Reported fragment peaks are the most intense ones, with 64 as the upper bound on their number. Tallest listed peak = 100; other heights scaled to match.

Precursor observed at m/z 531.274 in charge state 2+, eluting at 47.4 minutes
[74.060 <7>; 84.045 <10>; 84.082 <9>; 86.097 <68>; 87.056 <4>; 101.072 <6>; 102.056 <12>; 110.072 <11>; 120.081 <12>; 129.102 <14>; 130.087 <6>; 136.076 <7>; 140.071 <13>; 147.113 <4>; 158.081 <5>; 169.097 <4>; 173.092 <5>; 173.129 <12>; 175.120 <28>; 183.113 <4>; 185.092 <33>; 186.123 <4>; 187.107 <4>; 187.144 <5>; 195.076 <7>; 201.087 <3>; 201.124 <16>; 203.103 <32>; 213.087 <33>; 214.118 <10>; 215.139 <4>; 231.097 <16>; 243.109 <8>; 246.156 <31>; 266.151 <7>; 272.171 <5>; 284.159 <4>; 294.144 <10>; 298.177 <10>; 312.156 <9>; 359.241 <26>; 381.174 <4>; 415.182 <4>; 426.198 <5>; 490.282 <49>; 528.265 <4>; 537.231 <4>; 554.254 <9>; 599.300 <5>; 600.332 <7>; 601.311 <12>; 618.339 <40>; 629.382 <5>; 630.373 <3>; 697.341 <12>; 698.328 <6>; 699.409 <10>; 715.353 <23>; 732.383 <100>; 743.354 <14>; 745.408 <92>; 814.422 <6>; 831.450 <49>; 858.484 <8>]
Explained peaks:
y(1)	175.120
y(2)	246.156
y(3)	359.241
y(4)	490.282
y(5)	618.339
y(6)	732.383
y(7)	831.450
b(2)	231.097
y(5)-17	601.311
y(6)-17	715.353
y(7)-17	814.422
b(2)-18	213.087
b(3)-18	312.156
b(4)-18	426.198
b(5)-18	554.254
a(1)	102.056
a(2)	203.103
internal-TV-28	173.129
internal-TV-18	183.113
internal-VN-28	186.123
internal-TV	201.124
internal-VN	214.118
internal-NQ	243.109
Imm-T	74.060
Imm-E-18	84.045
Imm-L/I	86.097
Imm-N	87.056
Imm-Q	101.072
Rank 1: ETVNQMIAR
Reliability: very high, 99%
Mods: none
Intensity explained: 63%
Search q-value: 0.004
Protein's organism: Homo sapiens
Neutral mass: 1060.533 Da
Order taken from the database: E1-T2

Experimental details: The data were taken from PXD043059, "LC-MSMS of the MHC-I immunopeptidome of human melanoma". The biological source of the sample is Homo sapiens. Conditions of this sample: extract: MHC class I immunoprecipitated peptides. Take into account that no protease digestion was applied to these peptides. Spectra from orbitrap.